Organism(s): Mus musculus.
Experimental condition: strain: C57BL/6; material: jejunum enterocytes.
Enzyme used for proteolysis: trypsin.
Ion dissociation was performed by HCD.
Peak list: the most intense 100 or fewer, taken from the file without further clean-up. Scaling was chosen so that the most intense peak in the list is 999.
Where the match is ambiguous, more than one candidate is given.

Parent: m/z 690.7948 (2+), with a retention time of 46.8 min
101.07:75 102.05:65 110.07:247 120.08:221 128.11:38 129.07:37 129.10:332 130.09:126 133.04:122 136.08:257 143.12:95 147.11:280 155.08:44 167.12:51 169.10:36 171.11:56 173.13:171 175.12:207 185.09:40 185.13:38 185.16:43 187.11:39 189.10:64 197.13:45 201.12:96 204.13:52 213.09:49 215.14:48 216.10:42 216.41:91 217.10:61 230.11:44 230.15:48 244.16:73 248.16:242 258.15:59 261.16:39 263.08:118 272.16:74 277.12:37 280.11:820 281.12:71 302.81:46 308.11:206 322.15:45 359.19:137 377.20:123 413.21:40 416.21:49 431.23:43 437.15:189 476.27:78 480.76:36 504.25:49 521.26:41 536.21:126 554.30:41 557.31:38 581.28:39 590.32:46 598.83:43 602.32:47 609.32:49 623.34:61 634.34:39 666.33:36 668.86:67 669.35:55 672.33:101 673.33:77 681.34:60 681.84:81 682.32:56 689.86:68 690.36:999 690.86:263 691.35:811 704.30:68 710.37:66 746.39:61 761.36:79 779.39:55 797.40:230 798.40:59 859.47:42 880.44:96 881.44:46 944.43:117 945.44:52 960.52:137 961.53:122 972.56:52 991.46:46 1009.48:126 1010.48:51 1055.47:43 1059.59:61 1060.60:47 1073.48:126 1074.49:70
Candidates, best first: {"C[+57.0215]FEM[+15.9949]SSFVETK": 0.99}
Explained intensity: 38%
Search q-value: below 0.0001
Protein: 1-phosphatidylinositol 4,5-bisphosphate phosphodiesterase beta-3 (Plcb3, P51432)
Location: 615-625
Observed mass: 1379.575 Da
Order taken from the database: C1-F2
Annotated peaks:
immonium E	102.05
immonium F	120.08
y1-H2O	129.10
y1-NH3	130.09
a1	133.04
y1	147.11
y2-H2O	230.15
y2	248.16
a2	280.11
a2 isotope	281.12
b2	308.11
y3-H2O	359.19
y3	377.20
b3	437.15
y4	476.27
y5	623.34
y6	710.37
y7-H2O	779.39
y7	797.40
y7 isotope	798.40
y8-CH4SO	880.44
y8-CH4SO isotope	881.44
y8	944.43
y8 isotope	945.44
y9-CH4SO	1009.48
y9-CH4SO isotope	1010.48
y9-H2O	1055.47
y9	1073.48